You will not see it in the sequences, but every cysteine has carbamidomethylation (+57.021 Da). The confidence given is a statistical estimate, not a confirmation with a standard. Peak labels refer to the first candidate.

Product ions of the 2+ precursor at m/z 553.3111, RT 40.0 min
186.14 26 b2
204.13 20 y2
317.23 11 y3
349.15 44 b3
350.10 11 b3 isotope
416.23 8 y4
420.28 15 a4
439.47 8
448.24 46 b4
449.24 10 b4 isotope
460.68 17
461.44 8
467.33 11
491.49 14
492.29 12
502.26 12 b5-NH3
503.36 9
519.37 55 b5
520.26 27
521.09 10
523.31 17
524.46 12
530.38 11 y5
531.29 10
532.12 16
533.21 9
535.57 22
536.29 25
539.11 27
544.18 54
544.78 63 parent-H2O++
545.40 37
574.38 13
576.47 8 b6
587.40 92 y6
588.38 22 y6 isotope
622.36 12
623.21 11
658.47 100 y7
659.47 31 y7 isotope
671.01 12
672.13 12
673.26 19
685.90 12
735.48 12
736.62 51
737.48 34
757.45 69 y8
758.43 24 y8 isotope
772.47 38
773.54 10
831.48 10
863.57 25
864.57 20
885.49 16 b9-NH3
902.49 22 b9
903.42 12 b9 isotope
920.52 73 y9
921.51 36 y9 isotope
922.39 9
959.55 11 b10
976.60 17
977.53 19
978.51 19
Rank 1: GQYVAGNVLGK (prob. 99%)
Formula: C49H80N14O15
Backbone bonds with an ion: 9 of 10
Order not shown by the fragments: G1-Q2

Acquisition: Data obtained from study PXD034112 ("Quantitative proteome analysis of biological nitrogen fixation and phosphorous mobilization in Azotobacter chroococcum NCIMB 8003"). Experimental condition: organism: Azotobacter chroococcum; strain: NCIMB 8003; material: cells. Protein cleavage by trypsin. The fragmentation method was CID, and the measurements were made on Orbitrap Fusion. Fragment m/z values are accurate only to about 0.5.